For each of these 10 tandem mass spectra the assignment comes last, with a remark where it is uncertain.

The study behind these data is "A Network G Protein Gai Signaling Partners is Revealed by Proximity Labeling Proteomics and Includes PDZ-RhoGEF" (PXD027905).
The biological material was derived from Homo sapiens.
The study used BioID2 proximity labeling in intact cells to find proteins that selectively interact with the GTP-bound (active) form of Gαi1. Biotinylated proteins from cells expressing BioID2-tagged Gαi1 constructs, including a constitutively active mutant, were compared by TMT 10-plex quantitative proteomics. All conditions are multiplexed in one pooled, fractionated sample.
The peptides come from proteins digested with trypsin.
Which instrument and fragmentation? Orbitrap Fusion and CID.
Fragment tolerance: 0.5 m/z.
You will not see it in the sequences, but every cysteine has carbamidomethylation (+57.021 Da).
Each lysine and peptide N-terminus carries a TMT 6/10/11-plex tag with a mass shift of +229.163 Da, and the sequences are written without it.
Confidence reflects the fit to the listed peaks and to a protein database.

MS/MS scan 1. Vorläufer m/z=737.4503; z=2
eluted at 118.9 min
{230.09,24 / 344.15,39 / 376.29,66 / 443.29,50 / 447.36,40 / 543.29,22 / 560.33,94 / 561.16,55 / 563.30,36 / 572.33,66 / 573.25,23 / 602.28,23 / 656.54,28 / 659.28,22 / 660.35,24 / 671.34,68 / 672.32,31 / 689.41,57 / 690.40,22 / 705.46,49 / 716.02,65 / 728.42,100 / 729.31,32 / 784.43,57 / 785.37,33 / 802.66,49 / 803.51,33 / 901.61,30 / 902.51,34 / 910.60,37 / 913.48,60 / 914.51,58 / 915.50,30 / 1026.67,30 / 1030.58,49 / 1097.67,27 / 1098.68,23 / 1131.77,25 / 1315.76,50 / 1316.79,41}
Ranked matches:
#1 NVEVIELAK as its M+1 isotope (confidence 80%)
Peak assignments: 344.15 [b1], 376.29 [y1], 443.29 [b2], 447.36 [y2], 543.29 [y3-NH3], 560.33 [y3], 572.33 [b3], 573.25 [b3 M+1], 671.34 [b4], 672.32 [b4 M+1], 689.41 [y4], 690.40 [y4 M+1], 784.43 [b5], 785.37 [b5 M+1], 802.66 [y5], 803.51 [y5 M+1], 901.61 [y6], 913.48 [b6], 1026.67 [b7], 1030.58 [y7], 1097.67 [b8], 1098.68 [b8 M+1]

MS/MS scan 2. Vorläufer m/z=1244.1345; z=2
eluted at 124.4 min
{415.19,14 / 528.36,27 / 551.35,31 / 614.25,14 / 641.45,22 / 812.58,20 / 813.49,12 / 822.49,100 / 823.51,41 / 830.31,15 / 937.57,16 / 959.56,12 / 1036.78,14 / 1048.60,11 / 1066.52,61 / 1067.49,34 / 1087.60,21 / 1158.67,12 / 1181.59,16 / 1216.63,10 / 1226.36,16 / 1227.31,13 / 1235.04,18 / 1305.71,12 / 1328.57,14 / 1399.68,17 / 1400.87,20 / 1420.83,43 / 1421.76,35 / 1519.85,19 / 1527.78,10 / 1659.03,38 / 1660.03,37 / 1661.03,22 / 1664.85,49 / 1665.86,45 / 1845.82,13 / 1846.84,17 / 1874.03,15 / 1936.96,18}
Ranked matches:
#1 GQIIGNFQAFDEDTGLPAHAR as its M+1 isotope (confidence 99%)
Modifications: only the fixed ones; Calculated monoisotopic mass: 2485.2553 Da
Peak assignments: 415.19 [b2], 528.36 [b3], 551.35 [y5], 641.45 [b4], 812.58 [b6], 813.49 [b6 M+1], 822.49 [y8], 823.51 [y8 M+1], 937.57 [y9], 959.56 [b7], 1036.78 [y19++], 1048.60 [y10-H2O], 1066.52 [y10], 1067.49 [y10 M+1], 1087.60 [b8], 1158.67 [b9], 1181.59 [y11], 1305.71 [b10], 1328.57 [y12], 1399.68 [y13], 1420.83 [b11], 1421.76 [b11 M+1], 1527.78 [y14], 1664.85 [b13], 1665.86 [b13 M+1], 1845.82 [y17], 1846.84 [y17 M+1]

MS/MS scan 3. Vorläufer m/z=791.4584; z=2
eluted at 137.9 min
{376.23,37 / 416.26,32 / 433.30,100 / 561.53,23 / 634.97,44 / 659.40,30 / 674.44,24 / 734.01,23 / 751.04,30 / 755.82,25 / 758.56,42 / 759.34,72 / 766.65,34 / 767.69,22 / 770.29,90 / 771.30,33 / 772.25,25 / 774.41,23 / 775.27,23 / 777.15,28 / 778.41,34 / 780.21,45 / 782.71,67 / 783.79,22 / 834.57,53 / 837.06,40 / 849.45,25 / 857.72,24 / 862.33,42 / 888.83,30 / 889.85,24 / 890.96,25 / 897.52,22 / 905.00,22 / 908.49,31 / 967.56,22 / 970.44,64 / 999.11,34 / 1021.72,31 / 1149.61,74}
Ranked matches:
#1 FLALCISN(deam)GK (confidence 98%)
Modifications: deamidation on N8; Calculated monoisotopic mass: 1580.9002 Da
Peak assignments: 376.23 [y1], 433.30 [y2], 561.53 [b3], 674.44 [b4], 782.71 [precursor-H2O++], 834.57 [b5], 908.49 [y6], 1021.72 [y7], 1149.61 [b8]

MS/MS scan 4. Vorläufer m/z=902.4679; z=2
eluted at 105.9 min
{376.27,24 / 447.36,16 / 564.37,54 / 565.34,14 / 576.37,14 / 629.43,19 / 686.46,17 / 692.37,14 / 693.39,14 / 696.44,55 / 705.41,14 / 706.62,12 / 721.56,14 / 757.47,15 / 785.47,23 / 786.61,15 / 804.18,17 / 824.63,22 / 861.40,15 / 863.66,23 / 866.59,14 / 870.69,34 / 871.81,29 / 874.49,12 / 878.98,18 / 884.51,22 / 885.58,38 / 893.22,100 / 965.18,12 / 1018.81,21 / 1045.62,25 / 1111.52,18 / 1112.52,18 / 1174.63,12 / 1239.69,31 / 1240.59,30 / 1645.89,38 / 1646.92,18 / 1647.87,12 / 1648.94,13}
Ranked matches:
#1 YSIVSSEEDGMK as its M+1 isotope (confidence 40%)
Peak assignments: 376.27 [y1], 564.37 [y3], 692.37 [b4], 866.59 [b6], 893.22 [precursor-H2O++], 1111.52 [y8], 1239.69 [b9], 1240.59 [b9 M+1]

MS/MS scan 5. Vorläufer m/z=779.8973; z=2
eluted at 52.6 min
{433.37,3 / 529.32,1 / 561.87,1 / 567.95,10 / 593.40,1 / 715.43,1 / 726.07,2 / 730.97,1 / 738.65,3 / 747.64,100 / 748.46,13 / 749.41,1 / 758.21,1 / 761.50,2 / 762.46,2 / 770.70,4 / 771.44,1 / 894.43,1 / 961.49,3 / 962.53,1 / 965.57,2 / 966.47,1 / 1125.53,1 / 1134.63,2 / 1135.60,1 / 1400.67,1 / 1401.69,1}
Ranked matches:
#1 SM(ox)EAGSSTEGK as its M+1 isotope (confidence 65%)
Peak assignments: 433.37 [y2], 770.70 [precursor-H2O++], 965.57 [y8], 966.47 [y8 M+1], 1125.53 [b9]

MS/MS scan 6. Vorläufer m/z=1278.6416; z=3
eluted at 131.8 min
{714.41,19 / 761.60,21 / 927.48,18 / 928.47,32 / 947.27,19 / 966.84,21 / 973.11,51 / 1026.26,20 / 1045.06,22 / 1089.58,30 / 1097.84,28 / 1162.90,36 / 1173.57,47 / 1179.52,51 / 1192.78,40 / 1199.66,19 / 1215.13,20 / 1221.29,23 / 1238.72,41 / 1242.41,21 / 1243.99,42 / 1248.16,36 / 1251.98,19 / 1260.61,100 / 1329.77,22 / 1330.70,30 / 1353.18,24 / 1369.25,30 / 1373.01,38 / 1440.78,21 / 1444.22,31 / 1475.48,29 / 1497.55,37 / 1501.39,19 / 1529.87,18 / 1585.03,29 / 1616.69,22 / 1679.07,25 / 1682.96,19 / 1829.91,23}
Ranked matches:
#1 ESSPSDDSIISPLSEDSQAEAEGVFVSPNKPR as its M+1 isotope (confidence 90%)
Modifications: only the fixed ones; Calculated monoisotopic mass: 3831.9056 Da
Peak assignments: 927.48 [y6], 947.27 [b7], 973.11 [y16++], 1173.57 [y8], 1242.41 [b10-H2O], 1243.99 [y21++ or b22-H2O++], 1260.61 [b10], 1329.77 [y10], 1330.70 [b24++], 1440.78 [y11-H2O], 1444.22 [y25++], 1497.55 [b27++], 1501.39 [y26++], 1529.87 [y12], 1616.69 [a14], 1829.91 [b31++]

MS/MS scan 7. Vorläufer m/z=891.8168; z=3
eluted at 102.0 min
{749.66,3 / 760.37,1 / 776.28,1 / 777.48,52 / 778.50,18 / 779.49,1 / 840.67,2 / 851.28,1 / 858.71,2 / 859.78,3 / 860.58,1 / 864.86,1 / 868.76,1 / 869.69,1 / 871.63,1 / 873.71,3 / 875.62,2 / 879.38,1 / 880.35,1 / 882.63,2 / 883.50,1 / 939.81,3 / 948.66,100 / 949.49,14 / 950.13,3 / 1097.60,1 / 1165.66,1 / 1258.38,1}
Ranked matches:
#1 IGSMSSVTSNKETDPPPPLTR as its M+1 isotope (confidence 60%)
Peak assignments: 777.48 [y7], 778.50 [y7 M+1], 948.66 [b14++]

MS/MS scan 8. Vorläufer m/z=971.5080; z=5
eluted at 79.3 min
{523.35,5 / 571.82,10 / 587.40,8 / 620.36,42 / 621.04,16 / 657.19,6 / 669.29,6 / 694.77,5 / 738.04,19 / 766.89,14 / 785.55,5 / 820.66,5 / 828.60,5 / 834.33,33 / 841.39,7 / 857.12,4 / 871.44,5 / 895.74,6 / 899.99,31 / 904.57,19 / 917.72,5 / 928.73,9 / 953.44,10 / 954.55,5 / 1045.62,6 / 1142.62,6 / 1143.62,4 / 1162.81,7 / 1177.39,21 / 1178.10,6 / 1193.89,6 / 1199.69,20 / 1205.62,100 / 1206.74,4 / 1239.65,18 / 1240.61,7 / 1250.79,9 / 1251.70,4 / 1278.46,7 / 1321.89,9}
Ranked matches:
#1 EKPKEVAENQQNQSSDPEEEKGSQPPPAAESQSSLR as its M+1 isotope (confidence 85%)
Modifications: only the fixed ones; Calculated monoisotopic mass: 4851.4934 Da
Peak assignments: 523.35 [y10++], 571.82 [y11++], 620.36 [y12++], 785.55 [a3], 834.33 [b16+++], 857.12 [b9++], 1045.62 [y10], 1142.62 [y11], 1143.62 [y11 M+1], 1177.39 [y20++], 1205.62 [b24+++], 1239.65 [y12], 1240.61 [y12 M+1], 1250.79 [b16++], 1278.46 [y22++], 1321.89 [y23++]

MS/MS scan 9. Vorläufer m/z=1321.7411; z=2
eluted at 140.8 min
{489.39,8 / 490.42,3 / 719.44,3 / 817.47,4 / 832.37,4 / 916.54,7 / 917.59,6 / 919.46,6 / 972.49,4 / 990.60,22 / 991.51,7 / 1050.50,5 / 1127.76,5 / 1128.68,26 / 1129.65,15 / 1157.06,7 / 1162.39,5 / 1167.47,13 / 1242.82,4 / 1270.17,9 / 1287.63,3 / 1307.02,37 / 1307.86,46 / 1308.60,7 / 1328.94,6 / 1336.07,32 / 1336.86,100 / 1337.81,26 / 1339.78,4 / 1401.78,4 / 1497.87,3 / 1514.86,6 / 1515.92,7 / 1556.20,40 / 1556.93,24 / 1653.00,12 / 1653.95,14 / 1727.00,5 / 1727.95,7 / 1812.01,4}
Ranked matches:
#1 TPSFGISAPQVSIPDVNVN(deam)LK (confidence 65%)
#2 TPSFGISAPQVSIPDVN(deam)VNLK (confidence 30%)
Peak assignments under the best match: 489.39 [y2], 490.42 [y2 M+1], 719.44 [b5], 817.47 [y5], 832.37 [b6], 916.54 [y6], 919.46 [b7], 972.49 [b8-H2O], 990.60 [b8], 991.51 [b8 M+1], 1128.68 [y8], 1129.65 [y8 M+1], 1328.94 [y10], 1401.78 [b12], 1497.87 [b13-NH3], 1514.86 [b13], 1515.92 [b13 M+1], 1653.00 [y13], 1653.95 [y13 M+1], 1727.00 [b15]

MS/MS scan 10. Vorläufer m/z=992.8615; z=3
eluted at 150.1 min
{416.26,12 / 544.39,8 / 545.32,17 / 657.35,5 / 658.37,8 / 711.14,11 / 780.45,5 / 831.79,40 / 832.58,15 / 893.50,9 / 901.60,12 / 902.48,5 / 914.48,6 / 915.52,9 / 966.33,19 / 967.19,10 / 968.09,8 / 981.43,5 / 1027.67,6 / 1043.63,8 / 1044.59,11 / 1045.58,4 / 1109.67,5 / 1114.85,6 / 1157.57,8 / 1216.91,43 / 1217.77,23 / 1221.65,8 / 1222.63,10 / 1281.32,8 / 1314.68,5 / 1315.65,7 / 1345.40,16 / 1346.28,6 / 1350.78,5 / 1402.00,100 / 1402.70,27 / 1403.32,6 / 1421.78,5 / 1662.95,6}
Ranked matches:
#1 YCVQLSQ(deam)IQAQISALEEQLQQIR (confidence 50%)
#2 YCVQLSQIQ(deam)AQISALEEQLQQIR (confidence 15%)
#3 YCVQLSQIQAQISALEEQLQ(deam)QIR (confidence 10%)
#4 YCVQLSQIQAQISALEEQ(deam)LQQIR (confidence 5%)
Peak assignments under the best match: 416.26 [y3], 544.39 [y4], 657.35 [y5], 780.45 [b4], 831.79 [b12++], 893.50 [b5], 914.48 [y7], 1043.63 [y8], 1109.67 [b7], 1216.91 [b19++], 1222.63 [b8], 1281.32 [b20++], 1314.68 [y11], 1345.40 [b21++], 1350.78 [b9], 1402.00 [b22++], 1421.78 [b10], 1662.95 [b12]